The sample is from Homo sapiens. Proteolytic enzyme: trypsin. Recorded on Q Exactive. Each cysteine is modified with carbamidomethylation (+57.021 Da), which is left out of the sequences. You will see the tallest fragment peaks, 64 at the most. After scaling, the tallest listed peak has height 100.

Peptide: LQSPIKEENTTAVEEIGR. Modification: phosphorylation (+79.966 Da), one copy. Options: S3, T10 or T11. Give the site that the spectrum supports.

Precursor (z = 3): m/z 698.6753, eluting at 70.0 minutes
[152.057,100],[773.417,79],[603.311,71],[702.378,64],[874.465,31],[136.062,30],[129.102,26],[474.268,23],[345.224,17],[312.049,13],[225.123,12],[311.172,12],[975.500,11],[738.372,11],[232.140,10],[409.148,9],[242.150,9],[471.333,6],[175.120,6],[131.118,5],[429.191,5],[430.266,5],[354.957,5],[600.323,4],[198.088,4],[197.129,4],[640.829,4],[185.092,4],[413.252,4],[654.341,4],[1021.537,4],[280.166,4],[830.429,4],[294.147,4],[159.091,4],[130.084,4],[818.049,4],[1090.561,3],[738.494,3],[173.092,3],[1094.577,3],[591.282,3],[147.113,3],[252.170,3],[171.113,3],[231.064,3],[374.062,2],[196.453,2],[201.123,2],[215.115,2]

The assignment to S3 agrees with b3 at 409.148 and y13++ at 738.372, while the assignment to T10 does not. Placement on S3 fits b3 at 409.148, y13++ at 738.372 and y8 at 874.465; placement on T11 does not. The peptide is LQS(+79.97)PIKEENTTAVEEIGR, with the modification on S3.

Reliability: secure, 99%
Ions assigned: 175.120 -> y1 | 232.140 -> y2 | 345.224 -> y3 | 474.268 -> y4 | 603.311 -> y5 | 702.378 -> y6 | 773.417 -> y7 | 874.465 -> y8 | 738.372 -> y13++ | 242.150 -> b2 | 409.148 -> b3 | 215.115 -> y2-NH3 | 225.123 -> b2-NH3 | 311.172 -> b3-H3PO4 | 1021.537 -> b9-H3PO4 | 171.113 -> internal-AV | 173.092 -> internal-TA